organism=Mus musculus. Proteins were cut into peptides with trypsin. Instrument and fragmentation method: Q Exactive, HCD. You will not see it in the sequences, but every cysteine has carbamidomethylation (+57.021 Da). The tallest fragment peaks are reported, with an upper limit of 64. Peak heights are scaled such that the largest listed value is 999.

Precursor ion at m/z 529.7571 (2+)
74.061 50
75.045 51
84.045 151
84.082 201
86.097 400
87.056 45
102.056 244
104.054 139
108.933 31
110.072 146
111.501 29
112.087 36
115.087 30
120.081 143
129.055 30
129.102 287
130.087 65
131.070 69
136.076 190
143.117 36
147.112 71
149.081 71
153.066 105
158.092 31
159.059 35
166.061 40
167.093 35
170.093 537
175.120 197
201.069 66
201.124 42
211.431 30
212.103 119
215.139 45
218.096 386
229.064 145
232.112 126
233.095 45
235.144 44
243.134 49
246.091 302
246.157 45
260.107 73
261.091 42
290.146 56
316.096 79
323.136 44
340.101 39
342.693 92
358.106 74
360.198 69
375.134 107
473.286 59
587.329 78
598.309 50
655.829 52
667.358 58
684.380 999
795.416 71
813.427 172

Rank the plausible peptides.
NMEPNINAR (confident)

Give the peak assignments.
84.045 [E-H2O immonium], 86.097 [L/I immonium], 87.056 [a1], 102.056 [E immonium], 104.054 [M immonium], 112.087 [R-NH3 immonium], 158.092 [y1-NH3], 175.120 [y1], 212.103 [internal-PN], 218.096 [a2], 229.064 [b2-NH3], 233.095 [internal-ME-CO], 246.091 [b2], 246.157 [y2], 261.091 [internal-ME], 342.693 [y6^2], 358.106 [b3-NH3], 360.198 [y3], 375.134 [b3], 473.286 [y4], 587.329 [y5], 667.358 [y6-NH3], 684.380 [y6], 795.416 [y7-H2O], 813.427 [y7]